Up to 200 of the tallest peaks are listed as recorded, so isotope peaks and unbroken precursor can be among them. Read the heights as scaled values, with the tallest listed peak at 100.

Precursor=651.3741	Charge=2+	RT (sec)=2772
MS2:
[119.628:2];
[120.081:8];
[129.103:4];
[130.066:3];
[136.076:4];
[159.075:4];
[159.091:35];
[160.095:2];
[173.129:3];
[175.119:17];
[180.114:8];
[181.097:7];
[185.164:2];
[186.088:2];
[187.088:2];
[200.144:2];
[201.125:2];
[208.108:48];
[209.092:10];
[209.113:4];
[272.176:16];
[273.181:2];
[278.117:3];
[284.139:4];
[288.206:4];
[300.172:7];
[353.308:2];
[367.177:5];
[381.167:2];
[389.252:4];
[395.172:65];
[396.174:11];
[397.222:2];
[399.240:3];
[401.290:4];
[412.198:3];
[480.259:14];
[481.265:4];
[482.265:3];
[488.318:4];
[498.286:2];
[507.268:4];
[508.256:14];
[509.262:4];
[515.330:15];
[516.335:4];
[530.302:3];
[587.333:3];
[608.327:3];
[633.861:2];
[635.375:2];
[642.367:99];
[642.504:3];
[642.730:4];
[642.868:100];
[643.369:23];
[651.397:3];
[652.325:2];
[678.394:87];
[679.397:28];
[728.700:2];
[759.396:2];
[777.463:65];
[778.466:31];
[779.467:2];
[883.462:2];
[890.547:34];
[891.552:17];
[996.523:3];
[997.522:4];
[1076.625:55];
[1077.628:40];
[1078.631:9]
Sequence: QPWLVYNLLR
Confidence: firm
Molecular formula: C63H96N16O14 | Calculated monoisotopic mass: 1300.7292 Da | Error: +3.4 ppm | Matched intensity: 88% | Backbone bonds with an ion: 8 of 9 | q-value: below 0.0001 | Source protein: Cytochrome bd ubiquinol oxidase subunit I (Celly_3189, F0REJ1) | Neutral mass: 1300.734 Da | Order not fixed by the main ion series: Q1-P2
Labelled peaks:
642.868  prec-H2O++ iso1
642.367  prec-H2O++
678.394  y5+
777.463  y6+
395.172  b3-NH3+
1076.625  y8+
208.108  b2-H2O+
1077.628  y8+ iso1
159.091  imm. W
890.547  y7+
778.466  y6+ iso1
679.397  y5+ iso1
643.369  prec-H2O++ iso2
891.552  y7+ iso1
175.119  y1+
272.176  internal WL-CO
515.330  y4+
508.256  b4-NH3+
396.174  b3-NH3+ iso1
209.092  b2-NH3+
1078.631  y8+ iso2
300.172  internal WL
209.113  b2-H2O+ iso1
136.076  imm. Y
284.139  internal PW
516.335  y4+ iso1
288.206  y2+
507.268  b4-H2O+
997.522  b8-NH3+
401.290  y3+
509.262  b4-NH3+ iso1
996.523  b8-H2O+
412.198  b3+
530.302  y8-NH3++
399.240  internal WLV
779.467  y6+ iso2
397.222  internal PWL
273.181  internal WL-CO iso1
160.095  imm. W iso1

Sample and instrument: The study covers Cellulophaga lytica and Pseudosulfitobacter pseudonitzschiae. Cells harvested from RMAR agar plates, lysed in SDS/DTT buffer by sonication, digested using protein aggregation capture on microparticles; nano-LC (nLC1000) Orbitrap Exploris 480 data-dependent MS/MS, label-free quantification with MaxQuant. The sample was digested using trypsin. Acquired on Orbitrap Exploris 480 with HCD.